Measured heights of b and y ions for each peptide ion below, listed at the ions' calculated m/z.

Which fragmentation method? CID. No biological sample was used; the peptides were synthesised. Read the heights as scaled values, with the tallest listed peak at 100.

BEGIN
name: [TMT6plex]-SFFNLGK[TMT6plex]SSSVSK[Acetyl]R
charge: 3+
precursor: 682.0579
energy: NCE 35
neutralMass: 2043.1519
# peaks
317.202   7 "b1";
345.224   4 "y2";
432.257   7 "y3";
464.271   11 "b2";
531.325   8 "y4";
575.343   13 "y8^2";
603.854   44 "y9^2";
611.339   12 "b3";
618.357   13 "y5";
626.876   36 "b7^2";
660.396   100 "y10^2";
670.392   31 "b8^2";
705.389   13 "y6";
713.908   20 "b9^2";
717.417   20 "y11^2";
725.382   22 "b4";
757.424   38 "b10^2";
790.952   33 "y12^2";
792.421   31 "y7";
806.959   39 "b11^2";
838.466   12 "b5";
850.475   38 "b12^2";
864.486   40 "y13^2";
895.488   5 "b6";
935.527   43 "b13^2";
1149.679   1 "y8";
1206.700   6 "y9"
END

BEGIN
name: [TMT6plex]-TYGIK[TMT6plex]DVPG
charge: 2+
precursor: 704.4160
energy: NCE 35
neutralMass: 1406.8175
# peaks
331.218   1 "b1";
511.326   3 "b5^2";
568.839   100 "b6^2";
618.374   58 "b7^2";
664.387   1 "b4";
666.900   2 "b8^2";
914.551   1 "y7";
1077.614   2 "y8";
1136.672   1 "b6"
END

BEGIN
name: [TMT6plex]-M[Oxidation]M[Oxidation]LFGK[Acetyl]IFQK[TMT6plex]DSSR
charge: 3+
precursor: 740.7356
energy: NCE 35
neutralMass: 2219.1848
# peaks
349.183   63 "y3";
377.206   5 "b1";
411.238   2 "y5^2";
464.210   4 "y4";
475.267   3 "y6^2";
506.264   3 "b6^2";
524.241   1 "b2";
548.801   13 "y7^2";
562.806   1 "b7^2";
605.343   9 "y8^2";
636.340   1 "b8^2";
637.325   2 "b3";
700.369   7 "b9^2";
718.907   13 "y10^2";
784.393   5 "b4";
792.441   6 "y11^2";
821.468   4 "y5";
841.415   2 "b5";
848.983   11 "y12^2";
878.998   7 "b10^2";
922.501   14 "y13^2";
936.512   100 "b11^2";
949.526   6 "y6";
980.028   4 "b12^2";
1011.521   6 "b6";
1023.544   14 "b13^2";
1096.595   8 "y7";
1124.604   4 "b7";
1209.679   2 "y8";
1271.673   1 "b8"
END

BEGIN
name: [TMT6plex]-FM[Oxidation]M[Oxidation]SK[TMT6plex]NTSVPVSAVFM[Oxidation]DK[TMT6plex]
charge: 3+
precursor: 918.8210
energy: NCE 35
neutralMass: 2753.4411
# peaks
376.276   36 "y1";
491.303   9 "y2";
619.836   9 "y9^2";
709.365   36 "b8^2";
712.886   27 "y11^2";
758.899   100 "b9^2";
785.406   27 "y4";
856.959   27 "b11^2";
884.475   9 "y5";
900.475   45 "b12^2";
985.528   27 "b14^2";
1042.544   18 "y7";
1190.094   18 "b17^2";
1238.665   64 "y9"
END

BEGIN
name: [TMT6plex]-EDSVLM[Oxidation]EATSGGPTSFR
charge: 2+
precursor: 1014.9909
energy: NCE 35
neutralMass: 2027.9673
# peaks
322.187   2 "y2";
359.213   14 "b1";
409.219   6 "y3";
474.240   100 "b2";
510.267   1 "y4";
561.272   27 "b3";
607.320   8 "y5";
660.340   42 "b4";
664.341   14 "y6";
721.363   26 "y7";
773.424   51 "b5";
778.375   2 "y15^2";
808.395   33 "y8";
909.442   34 "y9";
920.460   14 "b6";
980.480   57 "y10";
1049.502   25 "b7";
1109.522   35 "y11";
1120.539   20 "b8";
1221.587   11 "b9";
1256.558   16 "y12";
1308.619   5 "b10";
1365.641   4 "b11";
1369.642   22 "y13";
1422.662   6 "b12";
1468.710   6 "y14";
1519.715   1 "b13";
1555.742   45 "y15";
1620.762   3 "b14";
1670.769   9 "y16";
1707.794   1 "b15";
1854.863   4 "b16"
END